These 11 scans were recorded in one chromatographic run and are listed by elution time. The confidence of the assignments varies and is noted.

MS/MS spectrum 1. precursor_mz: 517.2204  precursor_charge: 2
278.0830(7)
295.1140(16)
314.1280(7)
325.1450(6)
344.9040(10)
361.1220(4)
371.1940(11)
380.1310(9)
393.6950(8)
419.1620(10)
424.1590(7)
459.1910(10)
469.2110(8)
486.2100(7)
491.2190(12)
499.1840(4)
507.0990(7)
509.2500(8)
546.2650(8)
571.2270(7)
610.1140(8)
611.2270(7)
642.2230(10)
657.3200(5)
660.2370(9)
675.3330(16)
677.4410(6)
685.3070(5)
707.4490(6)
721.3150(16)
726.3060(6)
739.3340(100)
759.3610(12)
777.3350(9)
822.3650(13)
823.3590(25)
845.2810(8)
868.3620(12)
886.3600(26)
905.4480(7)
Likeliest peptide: FM[Oxidation]ETTM[Oxidation]NK (0.90)
Peak annotations:
| m/z | ion |
|---|---|
| 295.1140 | b2 |
| 424.1590 | b3 |
| 491.2190 | y4-H2O |
| 675.3330 | y6-CH4SO |
| 721.3150 | y6-H2O |
| 739.3340 | y6 |
| 822.3650 | y7-CH4SO |
| 868.3620 | y7-H2O |
| 886.3600 | y7 |

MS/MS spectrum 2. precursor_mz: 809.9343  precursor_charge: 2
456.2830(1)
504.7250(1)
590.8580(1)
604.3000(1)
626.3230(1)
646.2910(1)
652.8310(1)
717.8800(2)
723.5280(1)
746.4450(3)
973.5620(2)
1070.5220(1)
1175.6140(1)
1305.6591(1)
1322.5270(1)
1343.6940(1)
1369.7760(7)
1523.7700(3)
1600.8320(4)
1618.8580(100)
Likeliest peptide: SVKEDSNLTLQEKK (0.90)
Peak annotations:
| m/z | ion |
|---|---|
| 652.8310 | y11²⁺ |
| 746.4450 | y6 |
| 973.5620 | y8 |
| 1070.5220 | b10-NH3 |
| 1175.6140 | y10 |
| 1618.8580 | precursor |

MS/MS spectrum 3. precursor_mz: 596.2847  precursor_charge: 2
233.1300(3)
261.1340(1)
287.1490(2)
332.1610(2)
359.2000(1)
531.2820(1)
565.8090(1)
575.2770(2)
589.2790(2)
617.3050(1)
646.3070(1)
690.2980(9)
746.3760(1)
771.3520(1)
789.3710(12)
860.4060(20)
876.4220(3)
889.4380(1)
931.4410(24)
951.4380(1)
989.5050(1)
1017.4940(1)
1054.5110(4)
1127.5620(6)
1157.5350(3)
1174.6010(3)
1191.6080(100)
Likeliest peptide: M[Oxidation]IAAVDTDSPR (0.99)
Peak annotations:
| m/z | ion |
|---|---|
| 233.1300 | a2 |
| 332.1610 | b3 |
| 359.2000 | y3 |
| 575.2770 | y5 |
| 617.3050 | b6 |
| 690.2980 | y6 |
| 771.3520 | y7-H2O |
| 789.3710 | y7 |
| 860.4060 | y8 |
| 931.4410 | y9 |

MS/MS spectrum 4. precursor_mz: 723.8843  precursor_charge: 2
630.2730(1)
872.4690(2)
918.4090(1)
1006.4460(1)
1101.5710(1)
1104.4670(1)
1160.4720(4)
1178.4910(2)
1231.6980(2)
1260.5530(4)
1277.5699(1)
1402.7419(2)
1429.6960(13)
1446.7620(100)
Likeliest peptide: NTLTQTTENLRR (0.60); or other (0.40)
Peak annotations:
| m/z | ion |
|---|---|
| 872.4690 | y7-NH3 |
| 1101.5710 | y9-NH3 |
| 1231.6980 | y10 |
| 1446.7620 | precursor |

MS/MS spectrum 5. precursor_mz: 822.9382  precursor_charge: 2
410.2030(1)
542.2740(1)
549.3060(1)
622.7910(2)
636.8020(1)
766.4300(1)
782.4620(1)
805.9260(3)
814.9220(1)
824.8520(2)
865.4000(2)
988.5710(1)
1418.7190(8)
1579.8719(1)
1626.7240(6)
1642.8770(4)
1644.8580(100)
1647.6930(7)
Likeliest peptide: LLEGEDAHLTQYKK (0.90)
Peak annotations:
| m/z | ion |
|---|---|
| 542.2740 | b5 |
| 549.3060 | y4-NH3 |
| 636.8020 | y11-NH3²⁺ |
| 865.4000 | b8 |
| 988.5710 | y8 |
| 1418.7190 | y12 |
| 1644.8580 | precursor |

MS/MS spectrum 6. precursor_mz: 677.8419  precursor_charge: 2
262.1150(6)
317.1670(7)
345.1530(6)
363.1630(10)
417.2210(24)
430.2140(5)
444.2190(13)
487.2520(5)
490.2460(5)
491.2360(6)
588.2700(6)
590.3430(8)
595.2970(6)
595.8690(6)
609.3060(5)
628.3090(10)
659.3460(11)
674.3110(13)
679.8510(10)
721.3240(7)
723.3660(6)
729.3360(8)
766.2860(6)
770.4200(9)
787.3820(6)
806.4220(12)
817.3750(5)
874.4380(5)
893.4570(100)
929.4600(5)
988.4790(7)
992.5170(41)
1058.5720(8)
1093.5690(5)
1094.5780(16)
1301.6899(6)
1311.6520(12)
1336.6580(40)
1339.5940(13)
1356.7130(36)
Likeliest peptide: FNTVSESGTATLK (0.90)
Peak annotations:
| m/z | ion |
|---|---|
| 262.1150 | b2 |
| 345.1530 | b3-H2O |
| 363.1630 | b3 |
| 444.2190 | b4-H2O |
| 590.3430 | y6 |
| 595.2970 | y12-H2O²⁺ |
| 806.4220 | y8 |
| 893.4570 | y9 |
| 992.5170 | y10 |
| 1093.5690 | y11 |

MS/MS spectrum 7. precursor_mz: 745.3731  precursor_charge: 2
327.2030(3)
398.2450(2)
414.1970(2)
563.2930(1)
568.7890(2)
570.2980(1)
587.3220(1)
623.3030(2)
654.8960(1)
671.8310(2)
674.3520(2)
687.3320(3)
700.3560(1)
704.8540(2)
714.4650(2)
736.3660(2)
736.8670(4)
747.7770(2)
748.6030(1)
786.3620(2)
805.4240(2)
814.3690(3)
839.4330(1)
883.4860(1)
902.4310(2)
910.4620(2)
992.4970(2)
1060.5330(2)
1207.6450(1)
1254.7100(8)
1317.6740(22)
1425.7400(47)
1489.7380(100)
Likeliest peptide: GDAAVRDELM[Oxidation]AAVR (0.90)
Peak annotations:
| m/z | ion |
|---|---|
| 414.1970 | b5 |
| 563.2930 | y5 |
| 570.2980 | b6 |
| 736.3660 | precursor-H2O²⁺ |
| 736.8670 | precursor-NH3²⁺ |
| 805.4240 | y7 |
| 814.3690 | b8 |
| 902.4310 | y8-H2O |
| 1317.6740 | y12 |
| 1489.7380 | precursor |

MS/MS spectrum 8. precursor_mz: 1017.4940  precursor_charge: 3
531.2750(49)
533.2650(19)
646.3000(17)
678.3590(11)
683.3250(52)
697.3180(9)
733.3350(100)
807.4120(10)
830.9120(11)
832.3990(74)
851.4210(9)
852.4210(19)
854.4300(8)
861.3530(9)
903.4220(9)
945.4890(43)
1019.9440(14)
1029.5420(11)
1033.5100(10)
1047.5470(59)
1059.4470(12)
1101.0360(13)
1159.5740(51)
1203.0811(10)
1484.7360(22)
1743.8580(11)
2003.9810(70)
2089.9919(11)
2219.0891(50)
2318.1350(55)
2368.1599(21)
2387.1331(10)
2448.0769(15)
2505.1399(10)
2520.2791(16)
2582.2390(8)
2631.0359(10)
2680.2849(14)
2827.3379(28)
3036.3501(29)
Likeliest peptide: VSPSPGGTPAPVPTGAEASTESQLVSDPTEGK (0.90)
Peak annotations:
| m/z | ion |
|---|---|
| 531.2750 | y5 |
| 646.3000 | y6 |
| 683.3250 | b8 |
| 733.3350 | y7 |
| 832.3990 | y8 |
| 851.4210 | b10 |
| 903.4220 | y18²⁺ |
| 945.4890 | y9 |
| 1029.5420 | b12-H2O |
| 1047.5470 | b12 |
| 1484.7360 | b17-H2O |
| 1743.8580 | b20-H2O |
| 2219.0891 | b24 |
| 2318.1350 | b25 |
| 2368.1599 | y24 |
| 2387.1331 | b26-H2O |
| 2680.2849 | y28 |

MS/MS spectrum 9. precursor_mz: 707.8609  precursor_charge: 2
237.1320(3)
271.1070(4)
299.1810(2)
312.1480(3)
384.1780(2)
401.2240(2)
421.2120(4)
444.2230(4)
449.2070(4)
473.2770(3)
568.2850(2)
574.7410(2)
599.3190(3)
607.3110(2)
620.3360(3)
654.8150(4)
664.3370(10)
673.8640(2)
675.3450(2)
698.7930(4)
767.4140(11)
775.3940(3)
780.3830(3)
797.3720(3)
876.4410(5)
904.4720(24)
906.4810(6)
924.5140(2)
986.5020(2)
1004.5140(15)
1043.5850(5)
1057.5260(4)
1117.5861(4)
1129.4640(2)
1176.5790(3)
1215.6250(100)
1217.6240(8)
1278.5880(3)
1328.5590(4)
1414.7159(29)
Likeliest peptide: AQPDVHFFQGLR (0.90)
Peak annotations:
| m/z | ion |
|---|---|
| 444.2230 | y7-NH3²⁺ |
| 473.2770 | y4 |
| 599.3190 | y10-H2O²⁺ |
| 767.4140 | y6 |
| 904.4720 | y7 |
| 986.5020 | y8-NH3 |
| 1215.6250 | y10 |
| 1414.7159 | precursor |

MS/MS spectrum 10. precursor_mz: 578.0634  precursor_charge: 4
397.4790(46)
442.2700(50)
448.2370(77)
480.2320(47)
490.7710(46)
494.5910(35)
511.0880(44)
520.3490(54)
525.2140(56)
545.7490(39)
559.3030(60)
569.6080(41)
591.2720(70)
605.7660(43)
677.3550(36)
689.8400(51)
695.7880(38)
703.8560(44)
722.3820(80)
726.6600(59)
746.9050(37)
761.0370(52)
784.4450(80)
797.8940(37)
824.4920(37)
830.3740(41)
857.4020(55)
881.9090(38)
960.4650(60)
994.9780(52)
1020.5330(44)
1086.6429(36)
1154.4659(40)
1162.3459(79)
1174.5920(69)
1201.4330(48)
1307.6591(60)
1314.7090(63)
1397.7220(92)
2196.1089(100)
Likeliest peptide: LTSKEEELKDIQNM[Oxidation]NFLLK (0.90)
Peak annotations:
| m/z | ion |
|---|---|
| 448.2370 | y7²⁺ |
| 520.3490 | y4 |
| 559.3030 | b5 |
| 746.9050 | y12²⁺ |
| 960.4650 | b16-NH3²⁺ |
| 1397.7220 | b12-NH3 |
| 2196.1089 | y18 |

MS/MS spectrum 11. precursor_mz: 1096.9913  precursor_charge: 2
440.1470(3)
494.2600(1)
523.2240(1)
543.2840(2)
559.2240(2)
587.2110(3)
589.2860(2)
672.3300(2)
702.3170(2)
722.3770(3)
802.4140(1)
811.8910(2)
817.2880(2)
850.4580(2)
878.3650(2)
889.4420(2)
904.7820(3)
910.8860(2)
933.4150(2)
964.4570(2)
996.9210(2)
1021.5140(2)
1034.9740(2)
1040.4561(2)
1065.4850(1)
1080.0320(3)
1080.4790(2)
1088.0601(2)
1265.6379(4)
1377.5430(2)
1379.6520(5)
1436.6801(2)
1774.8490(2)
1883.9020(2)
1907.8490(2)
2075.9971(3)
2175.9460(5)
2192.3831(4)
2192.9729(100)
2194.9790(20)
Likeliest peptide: YM[Oxidation]EFDLNNEGEIDLM[Oxidation]SLK (0.90)
Peak annotations:
| m/z | ion |
|---|---|
| 440.1470 | b3 |
| 494.2600 | y4 |
| 587.2110 | b4 |
| 722.3770 | y6 |
| 933.4150 | y16-NH3²⁺ |
| 1021.5140 | y9 |

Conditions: Derived from Homo sapiens. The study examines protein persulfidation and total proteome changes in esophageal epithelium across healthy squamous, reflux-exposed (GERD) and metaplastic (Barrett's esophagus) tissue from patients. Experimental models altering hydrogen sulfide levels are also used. Sample details: material: esophageal biopsy. Proteins were digested with trypsin. MS/MS acquired on timsTOF Pro 2.